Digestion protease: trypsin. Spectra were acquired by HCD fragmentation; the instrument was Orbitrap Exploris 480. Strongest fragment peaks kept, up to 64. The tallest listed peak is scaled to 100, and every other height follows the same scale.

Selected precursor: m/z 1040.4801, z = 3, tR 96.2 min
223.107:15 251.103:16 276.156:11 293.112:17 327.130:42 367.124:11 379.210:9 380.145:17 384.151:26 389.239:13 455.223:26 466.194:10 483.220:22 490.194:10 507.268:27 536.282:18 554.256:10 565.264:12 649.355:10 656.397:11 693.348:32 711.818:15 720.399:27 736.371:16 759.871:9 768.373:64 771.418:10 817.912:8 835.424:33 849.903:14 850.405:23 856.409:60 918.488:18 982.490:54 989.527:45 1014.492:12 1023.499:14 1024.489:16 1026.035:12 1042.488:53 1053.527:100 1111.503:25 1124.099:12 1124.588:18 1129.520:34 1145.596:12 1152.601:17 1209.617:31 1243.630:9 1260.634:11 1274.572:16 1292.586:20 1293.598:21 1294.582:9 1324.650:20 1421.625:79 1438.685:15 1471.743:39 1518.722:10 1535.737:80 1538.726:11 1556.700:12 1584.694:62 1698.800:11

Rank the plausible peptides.
AIGHQWYWSYEYPNDGVAFDALM[+15.9949]LEK
Match probability: 99%

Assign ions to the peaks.
1053.527: y9, 1535.737: y14, 1421.625: b11, 768.373: y14(2+), 1584.694: b12, 856.409: b7, 982.490: y8, 1042.488: b8, 989.527: y9-CH4SO, 327.130: int PND, 1471.743: y14-CH4SO, 1129.520: b9, 835.424: y7, 693.348: b6, 1209.617: y11, 720.399: y6, 507.268: b5, 384.151: int PNDG, 1111.503: b9-H2O, 850.405: y15(2+)+i, 483.220: int PNDGV, 1293.598: b10+i, 1324.650: y12, 1292.586: b10, 918.488: y8-CH4SO, 1152.601: y10, 293.112: int YE, 380.145: int SYE, 1274.572: b10-H2O, 736.371: y14-CH4SO(2+), 1024.489: b8-H2O, 251.103: int SY, 1438.685: y13, 223.107: int SY-CO, 849.903: y15(2+), 389.239: y3, 1014.492: a8, 565.264: b9(2+), 1556.700: a12, 656.397: y6-CH4SO, 1698.800: y15, 276.156: y2, 1518.722: y14-NH3, 490.194: int YPND, 649.355: y5, 771.418: y7-CH4SO, 554.256: int PNDGVA, 379.210: b4

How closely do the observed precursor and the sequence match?
Error in ppm: +0.4 (calculated m/z 1040.4796).

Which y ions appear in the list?
y2, y3, y5, y6, y7, y8, y9, y10, y11, y12, y13, y14 and y15.